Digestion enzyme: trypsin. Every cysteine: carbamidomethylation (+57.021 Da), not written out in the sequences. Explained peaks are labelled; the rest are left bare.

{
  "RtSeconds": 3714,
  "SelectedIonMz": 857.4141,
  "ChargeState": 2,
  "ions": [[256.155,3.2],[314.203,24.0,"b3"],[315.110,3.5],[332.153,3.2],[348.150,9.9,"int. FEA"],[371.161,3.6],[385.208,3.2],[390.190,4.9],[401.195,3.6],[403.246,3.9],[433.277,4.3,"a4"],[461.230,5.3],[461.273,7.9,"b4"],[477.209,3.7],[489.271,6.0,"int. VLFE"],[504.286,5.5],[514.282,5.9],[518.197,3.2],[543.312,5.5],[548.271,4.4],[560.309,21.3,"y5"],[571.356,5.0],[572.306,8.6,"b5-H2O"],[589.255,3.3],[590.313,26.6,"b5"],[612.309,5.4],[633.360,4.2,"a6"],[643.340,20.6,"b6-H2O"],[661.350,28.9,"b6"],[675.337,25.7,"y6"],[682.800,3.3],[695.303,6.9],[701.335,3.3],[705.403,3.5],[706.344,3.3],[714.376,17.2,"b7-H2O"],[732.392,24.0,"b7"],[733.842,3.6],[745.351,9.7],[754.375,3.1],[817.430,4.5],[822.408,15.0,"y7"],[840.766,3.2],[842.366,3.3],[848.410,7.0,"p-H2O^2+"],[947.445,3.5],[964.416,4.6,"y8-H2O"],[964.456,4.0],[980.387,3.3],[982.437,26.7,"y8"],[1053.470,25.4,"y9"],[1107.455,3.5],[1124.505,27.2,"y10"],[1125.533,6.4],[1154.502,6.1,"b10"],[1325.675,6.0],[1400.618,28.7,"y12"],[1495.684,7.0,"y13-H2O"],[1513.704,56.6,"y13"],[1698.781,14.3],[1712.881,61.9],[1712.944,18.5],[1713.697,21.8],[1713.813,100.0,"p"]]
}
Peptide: TVLFEAACFDGTNIR [0.99]
Modifications: only the fixed ones
Formula: C75H116N20O24S
Mass error: -3.2 ppm
Neutral mass: 1712.814 Da
Order not shown by the fragments: T1-V2, G11-R15